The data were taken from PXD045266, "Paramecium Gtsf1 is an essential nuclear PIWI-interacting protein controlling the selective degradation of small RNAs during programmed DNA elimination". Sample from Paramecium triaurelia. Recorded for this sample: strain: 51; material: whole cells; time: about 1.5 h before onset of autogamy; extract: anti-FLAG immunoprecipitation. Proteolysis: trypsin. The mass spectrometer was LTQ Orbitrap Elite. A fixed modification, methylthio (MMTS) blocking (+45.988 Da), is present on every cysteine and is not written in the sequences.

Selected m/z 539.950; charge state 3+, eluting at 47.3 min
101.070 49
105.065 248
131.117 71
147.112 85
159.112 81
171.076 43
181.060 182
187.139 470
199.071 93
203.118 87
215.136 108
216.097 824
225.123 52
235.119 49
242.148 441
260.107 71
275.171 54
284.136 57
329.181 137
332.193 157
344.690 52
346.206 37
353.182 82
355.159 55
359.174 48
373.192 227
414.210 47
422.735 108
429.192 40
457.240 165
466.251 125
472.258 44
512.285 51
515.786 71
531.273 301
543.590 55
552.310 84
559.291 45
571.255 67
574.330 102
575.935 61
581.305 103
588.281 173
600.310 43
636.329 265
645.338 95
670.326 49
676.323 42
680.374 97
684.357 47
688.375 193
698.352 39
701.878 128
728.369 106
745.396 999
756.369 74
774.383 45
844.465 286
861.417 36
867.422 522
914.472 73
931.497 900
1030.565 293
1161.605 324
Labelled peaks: 147.112 -> y1; 275.171 -> y2; 332.193 -> y3; 574.330 -> y4; 688.375 -> y5; 344.690 -> y5²⁺; 745.396 -> y6; 844.465 -> y7; 422.735 -> y7²⁺; 931.497 -> y8; 466.251 -> y8²⁺; 1030.565 -> y9; 515.786 -> y9²⁺; 1161.605 -> y10; 581.305 -> y10²⁺; 645.338 -> y11²⁺; 701.878 -> y12²⁺; 216.097 -> b2; 329.181 -> b3; 457.240 -> b4; 588.281 -> b5; 774.383 -> b7; 728.369 -> y6-NH3; 914.472 -> y8-NH3; 636.329 -> y11-H2O²⁺; 199.071 -> b2-NH3; 571.255 -> b5-NH3; 670.326 -> b6-NH3; 756.369 -> b7-H2O; 242.148 -> QL internal; 260.107 -> QM internal; 359.174 -> QMV internal; 373.192 -> LQM internal; 414.210 -> GNK[+114.0429] internal; 472.258 -> LQMV internal; 101.070 -> immonium Q
Ranked matches:
1. SQLQMVSVGNK[+114.0429]GQK (70%)